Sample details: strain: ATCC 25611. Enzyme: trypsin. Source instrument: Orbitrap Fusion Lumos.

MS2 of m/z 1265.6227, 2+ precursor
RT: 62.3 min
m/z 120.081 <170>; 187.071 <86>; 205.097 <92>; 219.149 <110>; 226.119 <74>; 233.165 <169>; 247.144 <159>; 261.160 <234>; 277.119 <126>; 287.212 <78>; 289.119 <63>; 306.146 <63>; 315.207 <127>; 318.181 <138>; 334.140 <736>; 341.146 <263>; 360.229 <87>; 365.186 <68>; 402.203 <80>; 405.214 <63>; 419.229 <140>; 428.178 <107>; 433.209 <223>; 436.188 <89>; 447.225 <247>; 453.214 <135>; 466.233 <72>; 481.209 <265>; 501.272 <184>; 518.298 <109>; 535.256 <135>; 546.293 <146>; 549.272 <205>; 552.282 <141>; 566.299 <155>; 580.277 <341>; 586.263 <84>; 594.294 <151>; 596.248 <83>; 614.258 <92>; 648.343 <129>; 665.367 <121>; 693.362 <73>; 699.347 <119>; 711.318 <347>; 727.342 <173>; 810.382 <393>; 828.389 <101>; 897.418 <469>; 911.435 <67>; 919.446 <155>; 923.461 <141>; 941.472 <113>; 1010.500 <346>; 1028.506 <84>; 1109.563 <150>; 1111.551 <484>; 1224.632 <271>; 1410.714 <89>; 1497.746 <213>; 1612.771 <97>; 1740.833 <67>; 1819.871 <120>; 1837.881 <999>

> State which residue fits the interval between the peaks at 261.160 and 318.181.
That is a gap of 57.021, so it matches glycine (G) (residue mass 57.021).

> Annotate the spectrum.
1837.881 y17 | 334.140 int FGE | 1111.551 y10 | 897.418 y8 | 810.382 y7 | 711.318 y6 | 1010.500 y9 | 580.277 y5 | 1224.632 y11 | 481.209 int FGEF | 341.146 int PGAD | 447.225 b4 | 261.160 b2 | 433.209 int GEFV | 1497.746 y13 | 120.081 imm. F | 233.165 a2 | 247.144 int FV | 919.446 y17++ | 566.299 a5 | 594.294 b5 | 419.229 a4 | 318.181 b3 | 277.119 int EF | 665.367 a6 | 1819.871 y17-H2O | 219.149 int FV-CO | 428.178 int PGADS | 1612.771 y14 | 205.097 int FG | 614.258 int PGADSW | 1410.714 y12 | 187.071 int GE | 226.119 int PGA | 693.362 b6 | 466.233 y4 | 365.186 y3 | 1740.833 y16

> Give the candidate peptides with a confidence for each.
LFGEFVPGADSWLTLSVMNTSMK
ID confidence: secure, 99%
Alternative assignments: none

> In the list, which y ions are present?
y3, y4, y5, y6, y7, y8, y9, y10, y11, y12, y13, y14, y16 and y17.